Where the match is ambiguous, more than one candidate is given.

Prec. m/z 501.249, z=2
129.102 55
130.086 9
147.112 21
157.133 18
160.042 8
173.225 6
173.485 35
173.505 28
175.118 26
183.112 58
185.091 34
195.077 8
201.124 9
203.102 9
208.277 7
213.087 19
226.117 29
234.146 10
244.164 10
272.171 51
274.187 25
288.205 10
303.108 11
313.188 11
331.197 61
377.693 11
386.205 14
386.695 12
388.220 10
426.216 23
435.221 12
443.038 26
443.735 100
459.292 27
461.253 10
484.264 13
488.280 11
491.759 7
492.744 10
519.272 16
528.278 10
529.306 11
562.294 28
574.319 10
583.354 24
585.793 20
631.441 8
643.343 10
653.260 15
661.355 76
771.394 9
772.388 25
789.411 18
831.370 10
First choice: DPQSDKPSK
Confidence in the match: very high, 99%
Modified residues: none
Theoretical neutral mass: 1000.4825 Da
Bond coverage: 8 of 8
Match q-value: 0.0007
Measured neutral mass: 1000.483 Da
Specificity: one end was not made by the enzyme
Order taken from the database: none
Explained peaks: 129.102 is y1-H2O+; 130.086 is y1-NH3+; 147.112 is y1+; 185.091 is a2+; 195.077 is b2-H2O+; 213.087 is b2+; 226.117 is internal-PQ; 234.146 is y2+; 313.188 is y3-H2O+; 331.197 is y3+; 386.205 is y7-H2O++; 386.695 is y7-NH3++; 435.221 is y8-NH3++; 443.735 is y8++; 459.292 is y4+; 574.319 is y5+; 643.343 is y6-H2O+; 661.355 is y6+; 771.394 is y7-H2O+; 772.388 is y7-NH3+; 789.411 is y7+

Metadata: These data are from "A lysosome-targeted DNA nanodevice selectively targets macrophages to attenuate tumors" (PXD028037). The sample was obtained from Mus musculus. enzyme=trypsin. The measurements used Orbitrap Fusion Lumos as the mass spectrometer and HCD for fragmentation.